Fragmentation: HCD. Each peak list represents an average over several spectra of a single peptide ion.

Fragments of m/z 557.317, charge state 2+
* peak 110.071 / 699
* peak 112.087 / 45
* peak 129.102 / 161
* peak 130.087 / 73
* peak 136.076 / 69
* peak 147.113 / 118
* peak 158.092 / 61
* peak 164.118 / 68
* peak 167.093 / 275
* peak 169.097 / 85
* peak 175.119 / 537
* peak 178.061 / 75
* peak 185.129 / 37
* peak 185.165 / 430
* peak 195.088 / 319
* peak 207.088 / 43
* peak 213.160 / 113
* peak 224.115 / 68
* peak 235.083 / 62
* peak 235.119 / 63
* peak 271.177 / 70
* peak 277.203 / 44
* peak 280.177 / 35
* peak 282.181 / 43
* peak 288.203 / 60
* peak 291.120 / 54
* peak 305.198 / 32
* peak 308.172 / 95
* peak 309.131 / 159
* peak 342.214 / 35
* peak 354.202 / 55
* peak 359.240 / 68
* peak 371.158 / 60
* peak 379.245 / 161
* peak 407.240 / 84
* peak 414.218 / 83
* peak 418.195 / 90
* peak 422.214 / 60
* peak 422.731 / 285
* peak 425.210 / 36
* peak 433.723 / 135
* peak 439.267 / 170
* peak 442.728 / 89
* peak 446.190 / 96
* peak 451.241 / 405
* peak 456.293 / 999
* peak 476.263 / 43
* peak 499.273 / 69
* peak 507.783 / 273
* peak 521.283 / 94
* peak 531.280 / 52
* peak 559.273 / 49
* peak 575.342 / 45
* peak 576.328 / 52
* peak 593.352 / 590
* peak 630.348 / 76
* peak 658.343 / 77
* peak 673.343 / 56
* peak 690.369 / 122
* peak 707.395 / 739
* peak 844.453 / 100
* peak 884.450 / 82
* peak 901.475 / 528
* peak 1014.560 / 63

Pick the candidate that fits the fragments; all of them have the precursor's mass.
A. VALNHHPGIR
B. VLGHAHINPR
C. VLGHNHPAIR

The peptide is VLGHNHPAIR (C).

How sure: very high, 99%
Annotated peaks: 110.071 (imm(H)) | 112.087 (imm(R-NH3)) | 158.092 (y1-NH3) | 167.093 (int GH-CO) | 169.097 (int PA) | 175.119 (y1) | 185.129 (int AI) | 185.165 (a2) | 195.088 (int GH) | 213.160 (b2) | 235.119 (int HP) | 271.177 (y2-NH3) | 282.181 (int PAI) | 288.203 (y2) | 308.172 (int LGH) | 309.131 (int GHN) | 342.214 (y3-NH3) | 354.202 (y6²⁺) | 359.240 (y3) | 379.245 (a4) | 407.240 (b4) | 414.218 (y7-NH3²⁺) | 422.214 (int LGHN) | 422.731 (y7²⁺) | 439.267 (y4-NH3) | 442.728 (y8-NH3²⁺) | 446.190 (int GHNH) | 451.241 (y8²⁺) | 456.293 (y4) | 499.273 (y9-NH3²⁺) | 507.783 (y9²⁺) | 521.283 (b5) | 576.328 (y5-NH3) | 593.352 (y5) | 630.348 (a6) | 658.343 (b6) | 690.369 (y6-NH3) | 707.395 (y6) | 844.453 (y7) | 884.450 (y8-NH3) | 901.475 (y8) | 1014.560 (y9)